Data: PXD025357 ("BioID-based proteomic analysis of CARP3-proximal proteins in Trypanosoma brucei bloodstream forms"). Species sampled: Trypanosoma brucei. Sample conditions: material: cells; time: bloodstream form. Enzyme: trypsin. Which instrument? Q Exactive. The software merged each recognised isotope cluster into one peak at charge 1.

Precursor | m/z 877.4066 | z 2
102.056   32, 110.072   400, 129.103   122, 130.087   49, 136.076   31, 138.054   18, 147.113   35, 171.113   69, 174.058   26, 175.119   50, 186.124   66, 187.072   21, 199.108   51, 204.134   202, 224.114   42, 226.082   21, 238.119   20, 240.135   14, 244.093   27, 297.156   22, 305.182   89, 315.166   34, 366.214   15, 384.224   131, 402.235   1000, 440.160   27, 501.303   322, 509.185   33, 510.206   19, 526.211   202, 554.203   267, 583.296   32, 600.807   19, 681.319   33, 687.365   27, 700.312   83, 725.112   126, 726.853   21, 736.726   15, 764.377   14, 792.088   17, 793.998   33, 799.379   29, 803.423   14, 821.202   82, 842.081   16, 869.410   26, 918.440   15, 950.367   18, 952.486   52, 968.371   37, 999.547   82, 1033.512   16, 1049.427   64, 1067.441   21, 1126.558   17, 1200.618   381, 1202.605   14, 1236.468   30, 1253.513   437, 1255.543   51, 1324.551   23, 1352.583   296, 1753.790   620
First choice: [+42.0106]-MENHPTESVADVPTGK
Probability: 99%
Elemental formula: C73H116N20O28S
Theoretical neutral mass: 1752.7989 Da
Precursor mass error: -0.1 ppm
Bonds covered: 9 of 15
From protein: Endosomal trafficking protein RME-8, putative (Tb06.2N9.230, Q584Z0)
Location: 1-16
Species: Trypanosoma brucei
Assigned peaks:
102.056   32 <E immonium>, 110.072   400 <H immonium>, 129.103   122 <y1-H2O>, 130.087   49 <y1-NH3>, 136.076   31 <?>, 138.054   18 <?>, 147.113   35 <y1>, 171.113   69 <int(VA)>, 174.058   26 <b1>, 175.119   50 <?>, 186.124   66 <y2-H2O>, 187.072   21 <int(AD)>, 199.108   51 <int(PT)>, 204.134   202 <y2>, 224.114   42 <?>, 226.082   21 <int(EN-H2O)>, 238.119   20 <?>, 240.135   14 <?>, 244.093   27 <int(EN)>, 297.156   22 <?>, 305.182   89 <y3>, 315.166   34 <?>, 366.214   15 <?>, 384.224   131 <y4-H2O>, 402.235   1000 <y4>, 440.160   27 <?>, 501.303   322 <y5>, 509.185   33 <?>, 510.206   19 <?>, 526.211   202 <a4>, 554.203   267 <b4>, 583.296   32 <?>, 600.807   19 <y12++>, 681.319   33 <?>, 687.365   27 <y7>, 700.312   83 <?>, 725.112   126 <?>, 726.853   21 <?>, 736.726   15 <?>, 764.377   14 <?>, 792.088   17 <?>, 793.998   33 <?>, 799.379   29 <?>, 803.423   14 <?>, 821.202   82 <?>, 842.081   16 <?>, 869.410   26 <?>, 918.440   15 <?>, 950.367   18 <b8-H2O>, 952.486   52 <?>, 968.371   37 <b8>, 999.547   82 <?>, 1033.512   16 <?>, 1049.427   64 <b9-H2O>, 1067.441   21 <b9>, 1126.558   17 <?>, 1200.618   381 <y12>, 1202.605   14 <?>, 1236.468   30 <b11-NH3>, 1253.513   437 <b11>, 1255.543   51 <?>, 1324.551   23 <?>, 1352.583   296 <b12>, 1753.790   620 <?>